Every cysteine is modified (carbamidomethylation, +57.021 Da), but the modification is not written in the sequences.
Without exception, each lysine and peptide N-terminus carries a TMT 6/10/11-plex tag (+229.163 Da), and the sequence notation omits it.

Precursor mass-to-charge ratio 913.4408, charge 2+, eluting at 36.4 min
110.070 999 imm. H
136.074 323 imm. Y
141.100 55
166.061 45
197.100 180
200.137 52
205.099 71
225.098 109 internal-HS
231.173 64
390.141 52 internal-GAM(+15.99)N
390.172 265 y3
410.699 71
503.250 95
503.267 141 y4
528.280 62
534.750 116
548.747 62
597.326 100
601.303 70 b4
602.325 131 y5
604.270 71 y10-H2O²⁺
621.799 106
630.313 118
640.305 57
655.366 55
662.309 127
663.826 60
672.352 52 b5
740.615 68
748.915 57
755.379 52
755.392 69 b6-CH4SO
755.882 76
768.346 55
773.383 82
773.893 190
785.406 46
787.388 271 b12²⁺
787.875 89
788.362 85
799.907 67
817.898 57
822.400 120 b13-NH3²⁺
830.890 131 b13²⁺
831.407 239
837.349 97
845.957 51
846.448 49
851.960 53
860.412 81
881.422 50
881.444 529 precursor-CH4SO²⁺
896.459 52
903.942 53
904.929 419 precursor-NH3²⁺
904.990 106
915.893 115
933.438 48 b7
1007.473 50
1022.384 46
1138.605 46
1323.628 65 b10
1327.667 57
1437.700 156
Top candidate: NAEGAM(+15.99)NYQVIHSF
Certainty: 0.99
Elemental formula: C77[13C]4H121N20[15N]O25S; Monoisotopic mass: 1824.8668 Da; Error: +0.1 ppm; Bonds covered: 8 of 13; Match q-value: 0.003; Neutral mass: 1824.867 Da

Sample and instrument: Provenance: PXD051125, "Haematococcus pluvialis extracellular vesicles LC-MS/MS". Conditions of this sample: organism: Haematococcus pluvialis; material: extracellular vesicles from culture medium; treatment: high light (350 µmol/m2/s) and sodium acetate (45 mM) stress; extract: exosome protein extraction kit, tryptic peptides; method: TMT labelling, HPLC fractionation, LC-MS/MS. The protein sample was treated with trypsin for digestion.